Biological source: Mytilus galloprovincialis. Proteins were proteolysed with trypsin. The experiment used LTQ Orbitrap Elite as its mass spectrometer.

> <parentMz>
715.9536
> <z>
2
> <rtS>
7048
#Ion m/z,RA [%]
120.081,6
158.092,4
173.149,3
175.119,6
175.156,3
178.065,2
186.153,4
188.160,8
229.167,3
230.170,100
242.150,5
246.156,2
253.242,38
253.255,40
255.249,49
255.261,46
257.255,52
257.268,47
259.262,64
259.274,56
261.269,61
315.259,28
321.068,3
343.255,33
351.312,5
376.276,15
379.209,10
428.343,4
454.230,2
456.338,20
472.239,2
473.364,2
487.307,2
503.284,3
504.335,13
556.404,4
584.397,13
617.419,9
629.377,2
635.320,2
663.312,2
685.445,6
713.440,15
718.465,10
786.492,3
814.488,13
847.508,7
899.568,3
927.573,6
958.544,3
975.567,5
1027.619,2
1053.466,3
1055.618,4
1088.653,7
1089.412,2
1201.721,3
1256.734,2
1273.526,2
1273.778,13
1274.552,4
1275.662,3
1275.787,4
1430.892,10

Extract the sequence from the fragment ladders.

Precursor m/z 715.9536 at 2+ works out to 1429.893 Da neutral mass.

Here is the y series, read from the C-terminus and starting from water plus a proton (19.018):
y1 376.276: +357.258 = K(+229.16)
y2 504.335: +128.059 = Q
y3 617.419: +113.084 = L/I
y4 718.465: +101.046 = T
y5 847.508: +129.043 = E
y6 975.567: +128.059 = Q
y7 1088.653: +113.086 = L/I
Going from the last y ion to the whole peptide (MH+): 342.25 = L/I with the terminal +229.16

The b ladder begins at 1.007 (a proton) and is read from the N-terminus:
b1 343.255: +342.248 = L/I with the terminal +229.16
b2 456.338: +113.083 = L/I
b3 584.397: +128.059 = Q
b4 713.440: +129.043 = E
b5 814.488: +101.048 = T
b6 927.573: +113.085 = L/I
Taking water and the last b ion from MH+ leaves 485.32 = a gap that fits K(+229.16) + Q (order open)

[+229.1629]-LLQETLQK[+229.1629] is the matched peptide, and its calculated mass is 1429.891 Da. The masses do not tell L from I, so that choice is not read from the ladders.

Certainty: 99%
Fragment annotation:
- 230.170: whole tag
- 343.255: b(1)
- 315.259: a(1)
- 456.338: b(2)
- 376.276: y(1)
- 713.440: b(4)
- 504.335: y(2)
- 584.397: b(3)
- 814.488: b(5)
- 1430.892: precursor
- 718.465: y(4)
- 617.419: y(3)
- 1088.653: y(7)
- 847.508: y(5)
- 685.445: a(4)
- 927.573: b(6)
- 975.567: y(6)
- 428.343: a(2)
- 556.404: a(3)
- 786.492: a(5)
- 958.544: y(6)-17
- 487.307: y(2)-17
- 472.239: internal-LQET